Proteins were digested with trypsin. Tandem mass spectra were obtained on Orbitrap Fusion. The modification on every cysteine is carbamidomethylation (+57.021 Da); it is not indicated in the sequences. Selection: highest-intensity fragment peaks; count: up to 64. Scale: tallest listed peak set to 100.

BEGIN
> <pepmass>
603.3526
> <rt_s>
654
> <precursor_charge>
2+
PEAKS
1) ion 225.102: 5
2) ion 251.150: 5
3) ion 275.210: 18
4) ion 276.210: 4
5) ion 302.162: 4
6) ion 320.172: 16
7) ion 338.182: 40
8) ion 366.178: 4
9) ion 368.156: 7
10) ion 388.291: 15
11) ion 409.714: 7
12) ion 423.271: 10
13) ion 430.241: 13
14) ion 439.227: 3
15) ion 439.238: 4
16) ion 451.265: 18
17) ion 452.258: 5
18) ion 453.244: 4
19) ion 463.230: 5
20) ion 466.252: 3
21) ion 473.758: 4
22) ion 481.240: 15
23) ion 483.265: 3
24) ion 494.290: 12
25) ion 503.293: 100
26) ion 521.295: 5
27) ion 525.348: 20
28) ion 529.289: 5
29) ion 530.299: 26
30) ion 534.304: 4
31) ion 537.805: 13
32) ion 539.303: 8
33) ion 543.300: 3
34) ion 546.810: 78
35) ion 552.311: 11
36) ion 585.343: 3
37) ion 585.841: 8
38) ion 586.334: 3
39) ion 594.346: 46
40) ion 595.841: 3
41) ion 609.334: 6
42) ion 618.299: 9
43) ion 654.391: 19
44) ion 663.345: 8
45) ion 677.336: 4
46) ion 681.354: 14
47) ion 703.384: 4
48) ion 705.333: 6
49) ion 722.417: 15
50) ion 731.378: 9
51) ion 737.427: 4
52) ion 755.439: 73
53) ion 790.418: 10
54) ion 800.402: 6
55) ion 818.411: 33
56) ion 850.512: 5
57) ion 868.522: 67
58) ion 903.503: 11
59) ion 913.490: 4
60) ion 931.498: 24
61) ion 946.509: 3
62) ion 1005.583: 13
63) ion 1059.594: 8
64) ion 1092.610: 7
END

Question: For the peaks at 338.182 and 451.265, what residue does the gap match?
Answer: With a residue mass of 113.084, leucine or isoleucine (L/I) matches the gap of 113.083.

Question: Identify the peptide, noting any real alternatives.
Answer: ISHLTEHLKK
Estimated probability: 0.99

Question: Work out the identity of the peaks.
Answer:
275.210  y2
388.291  y3
525.348  y4
654.391  y5
755.439  y6
868.522  y7
1005.583  y8
503.293  y8²⁺
1092.610  y9
546.810  y9²⁺
338.182  b3
451.265  b4
552.311  b5
681.354  b6
818.411  b7
409.714  b7²⁺
931.498  b8
466.252  b8²⁺
1059.594  b9
530.299  b9²⁺
737.427  y6-H2O
850.512  y7-H2O
494.290  y8-H2O²⁺
537.805  y9-H2O²⁺
320.172  b3-H2O
534.304  b5-H2O
663.345  b6-H2O
800.402  b7-H2O
913.490  b8-H2O
521.295  b9-H2O²⁺
423.271  a4
790.418  a7
903.503  a8
594.346  precursor-H2O²⁺
251.150  int. HL
368.156  int. TEH
439.227  int. SHLT
481.240  int. HLTE

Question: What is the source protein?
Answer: Small ribosomal subunit protein uS15 (rpsO, A0A1G5B0E8, Flavobacterium anhuiense), residues 35 to 44.